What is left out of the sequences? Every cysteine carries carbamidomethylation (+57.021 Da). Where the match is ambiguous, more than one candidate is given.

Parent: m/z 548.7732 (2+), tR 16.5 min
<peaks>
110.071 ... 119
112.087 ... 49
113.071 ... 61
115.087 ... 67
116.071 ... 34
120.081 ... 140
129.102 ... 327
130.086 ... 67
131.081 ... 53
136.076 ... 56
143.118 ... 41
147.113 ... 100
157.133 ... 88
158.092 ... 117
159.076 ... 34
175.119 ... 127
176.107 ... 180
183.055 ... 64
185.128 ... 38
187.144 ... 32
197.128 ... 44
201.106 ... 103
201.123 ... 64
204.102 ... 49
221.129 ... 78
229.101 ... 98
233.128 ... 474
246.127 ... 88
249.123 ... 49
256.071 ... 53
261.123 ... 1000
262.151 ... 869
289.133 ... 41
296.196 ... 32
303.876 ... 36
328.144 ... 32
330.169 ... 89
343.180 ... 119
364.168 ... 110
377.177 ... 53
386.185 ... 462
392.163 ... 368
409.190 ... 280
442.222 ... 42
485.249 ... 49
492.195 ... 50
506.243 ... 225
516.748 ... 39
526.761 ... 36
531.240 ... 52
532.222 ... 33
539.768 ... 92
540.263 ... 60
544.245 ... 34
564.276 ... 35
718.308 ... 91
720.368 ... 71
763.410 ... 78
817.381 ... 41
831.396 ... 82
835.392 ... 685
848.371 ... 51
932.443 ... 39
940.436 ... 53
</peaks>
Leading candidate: FTISRDDSR (98%)
Modified residues: none
Theoretical neutral mass: 1095.5309 Da
Precursor error: +0.9 ppm
Backbone bonds with an ion: 4 of 8
From protein: Immunoglobulin alpha-2 heavy chain (P0DOX2)
Residues: 67-75
Organism: Homo sapiens
Precursor neutral mass: 1095.532 Da
Residues whose order the peaks leave open: F1-T2, I3-D6
Peaks accounted for: immonium R-17 at 112.09 | immonium F at 120.08 | y1-17 at 158.09 | y1 at 175.12 | a2 at 221.13 | b2 at 249.12 | y2 at 262.15 | y3 at 377.18 | b7-18^2 at 409.19 | parent-18^2 at 539.77 | parent-17^2 at 540.26 | y6-17 at 718.31 | b6 at 720.37 | b7-18 at 817.38 | y7-17 at 831.40 | b7 at 835.39 | y8-17 at 932.44

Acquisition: The sample was obtained from Homo sapiens. Recorded for this sample: material: right atrium biopsy; clinical group: mitral valve regurgitation; fraction: 1. Peptides were produced with trypsin as the protease. Setup: Q Exactive, HCD.